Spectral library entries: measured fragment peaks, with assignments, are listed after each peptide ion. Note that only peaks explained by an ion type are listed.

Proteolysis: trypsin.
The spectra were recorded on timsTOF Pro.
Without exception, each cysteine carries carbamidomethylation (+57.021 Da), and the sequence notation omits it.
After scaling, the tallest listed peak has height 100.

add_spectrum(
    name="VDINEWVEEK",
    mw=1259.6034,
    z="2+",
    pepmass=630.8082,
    ions=[(276.1541, 25, "y2"), (357.1745, 26, "internal-INE"), (387.1872, 39, "y3-H2O"), (405.1974, 24, "y3"), (430.1688, 42, "internal-NEW"), (442.2253, 20, "b4"), (472.1989, 36, "internal-DINE"), (504.2596, 100, "y4"), (544.2397, 53, "internal-EWVE"), (571.2740, 31, "b5"), (690.3409, 92, "y5"), (740.3262, 25, "b6-NH3"), (757.3489, 22, "b6"), (819.3823, 66, "y6"), (916.4029, 52, "y7-NH3"), (933.4271, 57, "y7"), (1046.5127, 56, "y8"), (1161.5245, 30, "y9")]
)
How sure: 99%

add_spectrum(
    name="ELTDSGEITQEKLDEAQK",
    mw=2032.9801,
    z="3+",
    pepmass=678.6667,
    ions=[(215.1362, 8, "a2"), (326.1684, 14, "b3-H2O"), (407.7177, 11, "y7-NH3²⁺"), (457.2394, 10, "y4-H2O"), (475.2478, 24, "y4"), (535.7759, 18, "y9-H2O²⁺"), (590.2695, 8, "y5"), (643.3282, 13, "y11-NH3²⁺"), (672.6655, 8, "prec-H2O³⁺"), (686.3316, 12, "y6-NH3"), (703.3602, 16, "y6"), (716.3695, 70, "y12²⁺"), (827.3740, 12, "b8-H2O"), (831.4538, 30, "y7"), (887.9282, 17, "y16-NH3²⁺"), (896.4339, 85, "y16²⁺"), (960.4986, 50, "y8"), (1088.5569, 14, "y9"), (1089.5626, 14, "y9 13C"), (1189.5930, 34, "y10"), (1302.6866, 9, "y11"), (1488.7478, 83, "y13"), (1575.7854, 84, "y14"), (1690.8115, 100, "y15")]
)
How sure: 99%

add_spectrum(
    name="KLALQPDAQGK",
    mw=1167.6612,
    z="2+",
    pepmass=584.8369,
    ions=[(284.1222, 6, "internal-PDA"), (285.2285, 2, "a3"), (313.1874, 2, "internal-ALQ"), (315.1627, 4, "y3-NH3"), (332.1895, 6, "y3"), (398.3116, 4, "a4"), (403.2283, 17, "y4"), (412.1795, 18, "internal-QPDA"), (426.3052, 6, "b4"), (469.2051, 4, "internal-PDAQG"), (501.2314, 3, "y5-NH3"), (518.2529, 8, "y5"), (526.3676, 3, "a5"), (537.3371, 2, "b5-NH3"), (554.3625, 16, "b5"), (597.2995, 4, "y6-H2O"), (598.2817, 7, "y6-NH3"), (615.3071, 100, "y6"), (725.3578, 6, "y7-H2O"), (726.3388, 25, "y7-NH3"), (743.3651, 11, "y7"), (766.4443, 11, "b7"), (837.4788, 5, "b8"), (856.4512, 14, "y8"), (910.4609, 5, "y9-NH3"), (927.4866, 32, "y9"), (965.5349, 5, "b9"), (1040.5690, 13, "y10"), (1168.6621, 26, "prec")]
)
How sure: 99%